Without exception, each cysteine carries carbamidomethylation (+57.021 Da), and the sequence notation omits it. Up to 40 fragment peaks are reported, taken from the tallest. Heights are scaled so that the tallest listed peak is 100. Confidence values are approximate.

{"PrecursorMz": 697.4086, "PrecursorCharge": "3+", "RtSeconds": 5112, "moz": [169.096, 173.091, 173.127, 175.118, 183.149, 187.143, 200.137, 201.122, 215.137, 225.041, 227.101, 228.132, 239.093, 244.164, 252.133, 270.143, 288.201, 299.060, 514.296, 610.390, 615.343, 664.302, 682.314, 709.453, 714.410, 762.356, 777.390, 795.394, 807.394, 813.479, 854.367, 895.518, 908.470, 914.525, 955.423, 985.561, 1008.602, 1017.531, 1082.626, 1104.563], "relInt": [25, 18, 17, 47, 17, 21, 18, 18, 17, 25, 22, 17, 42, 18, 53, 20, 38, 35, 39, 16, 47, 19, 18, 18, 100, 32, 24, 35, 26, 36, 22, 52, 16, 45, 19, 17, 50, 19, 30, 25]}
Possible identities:
#1 KPLSALVADLPATVVTPEIR	99%
Calculated mass: 2089.2147 Da | Mass error: -5.1 ppm | Intensity explained: 58% | Cleavages seen: 12 of 19 | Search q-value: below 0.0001 | Protein: Bifunctional Phosphomannomutase/phosphoglucomutase (manB, A0A0K2GFY5) | Precursor neutral mass: 2089.204 Da | Order taken from the database: K1-L6, A8-D9, P17-E18
Fragment ions: int(PA) = 169.096 | int(AT) = 173.091 | int(LS-CO) = 173.127 | y1 = 175.118 | int(LS) = 201.122 | int(PE) = 227.101 | int(PAT-H2O) = 252.133 | int(PAT) = 270.143 | y2 = 288.201 | y4 = 514.296 | b6 = 610.390 | y5 = 615.343 | b7 = 709.453 | y6 = 714.410 | y7 = 813.479 | b9 = 895.518 | y8 = 914.525 | y9 = 985.561 | b10 = 1008.602

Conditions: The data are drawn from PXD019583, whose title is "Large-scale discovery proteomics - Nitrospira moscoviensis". The sample is from Nitrospira moscoviensis. The sample: run type: fraction series; strain: M-1; genome: NZ_CP011801.1; material: cells; medium: NOB mineral salts medium with nitrite; setting: membrane bioreactor, steady state; extract: soluble protein fraction, high pH reversed-phase fractionated; fraction: high pH fraction 6. Proteolytic enzyme: trypsin. The mass spectrometer was Q Exactive.